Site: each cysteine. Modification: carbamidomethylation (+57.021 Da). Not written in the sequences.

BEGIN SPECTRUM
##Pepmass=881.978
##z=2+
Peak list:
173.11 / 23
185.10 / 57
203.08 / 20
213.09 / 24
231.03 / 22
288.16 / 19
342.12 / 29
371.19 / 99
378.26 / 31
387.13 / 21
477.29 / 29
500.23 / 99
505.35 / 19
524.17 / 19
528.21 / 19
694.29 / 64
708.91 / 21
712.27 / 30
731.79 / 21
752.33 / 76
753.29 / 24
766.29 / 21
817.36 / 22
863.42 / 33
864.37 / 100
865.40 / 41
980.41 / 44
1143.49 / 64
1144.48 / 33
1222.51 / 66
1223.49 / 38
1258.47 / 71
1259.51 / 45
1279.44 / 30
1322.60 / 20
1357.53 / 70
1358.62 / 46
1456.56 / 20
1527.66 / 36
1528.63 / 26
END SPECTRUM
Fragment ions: 185.10 = y1 +R[Label:13C(6)15N(4)], 752.33 = y7, 980.41 = y9 +VE, 1143.49 = y10 +Y, 1258.47 = y11 +D, 1357.53 = y12 +V, 1456.56 = y13 +V, 1527.66 = y14 +A, 505.35 = b5, 766.29 = b7-NH3, 378.26 = a4, 477.29 = a5, 864.37 = y8-NH3 or b8-H2O, 753.29 = y7 13C, 1144.48 = y10 13C, 1259.51 = y11 13C, 1358.62 = y12 13C, 1528.63 = y14 13C
Top candidate: K[Label:13C(6)15N(2)]VAVVDYVEPSPQGTR[Label:13C(6)15N(4)]
Conf.: 99%
Modifications: a heavy SILAC label on K1 and a heavy SILAC label on R16
Molecular formula: C65[13C]12H125N15[15N]6O25
Bonds covered: 8 of 15
Species: Homo sapiens
Order not fixed by the main ion series: K1-V2, V8-E9, P10-T15

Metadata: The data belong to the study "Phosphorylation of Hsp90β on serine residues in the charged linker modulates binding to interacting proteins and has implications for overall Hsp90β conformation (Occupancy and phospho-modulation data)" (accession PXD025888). Derived from Homo sapiens. MS instrument: Orbitrap Fusion. Low-resolution MS/MS; allow 0.5 m/z on fragment masses.